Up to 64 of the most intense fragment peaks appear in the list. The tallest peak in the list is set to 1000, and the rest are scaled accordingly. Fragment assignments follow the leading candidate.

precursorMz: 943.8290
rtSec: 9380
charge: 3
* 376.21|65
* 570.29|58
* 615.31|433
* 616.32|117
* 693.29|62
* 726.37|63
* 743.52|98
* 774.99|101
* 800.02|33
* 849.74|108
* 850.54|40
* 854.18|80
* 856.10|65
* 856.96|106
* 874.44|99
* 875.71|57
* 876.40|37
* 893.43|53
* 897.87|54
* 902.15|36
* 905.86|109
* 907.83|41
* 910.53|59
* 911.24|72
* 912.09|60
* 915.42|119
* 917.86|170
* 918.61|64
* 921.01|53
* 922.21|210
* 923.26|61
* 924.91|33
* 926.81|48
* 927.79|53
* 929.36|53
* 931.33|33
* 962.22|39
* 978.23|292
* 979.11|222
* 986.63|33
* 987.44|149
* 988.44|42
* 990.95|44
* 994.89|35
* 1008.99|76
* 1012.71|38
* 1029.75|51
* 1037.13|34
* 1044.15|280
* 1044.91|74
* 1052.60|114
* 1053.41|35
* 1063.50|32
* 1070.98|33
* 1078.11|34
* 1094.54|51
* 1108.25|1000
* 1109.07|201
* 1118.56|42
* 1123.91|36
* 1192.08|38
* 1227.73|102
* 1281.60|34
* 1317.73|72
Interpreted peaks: 376.21 y1 +K[TMT6plex], 615.31 y4 +PAA, 743.52 y5 +Q, 874.44 y6 +M, 987.44 y7 +L, 1118.56 y8 +M, 1281.60 y9 +Y, 693.29 b12^2+, 774.99 b13^2+ +Y, 922.21 b15^2+ +YM, 978.23 b16^2+ +L, 1044.15 b17^2+ +M, 1108.25 b18^2+ +Q, 1192.08 b20^2+ +PA, 1227.73 b21^2+ +A, 726.37 y5-17, 616.32 y4 isotope, 988.44 y7 isotope
First choice: [TMT6plex]-QYVGAAHGMAGIYYMLMQPAAK[TMT6plex] - 90%
Precursor mass error: +2.5 ppm | Intensity explained: 52% | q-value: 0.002 | Source protein: LanC-like protein 2 (LANCL2, Q9NS86) | Species: Homo sapiens | Order not shown by the fragments: Q1-I12, P19-A20

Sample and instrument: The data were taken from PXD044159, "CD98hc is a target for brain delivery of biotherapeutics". Sample species: Homo sapiens. Digested with trypsin. Fragmentation by CID; spectra measured on Orbitrap Fusion. Fragment tolerance: 0.5 m/z.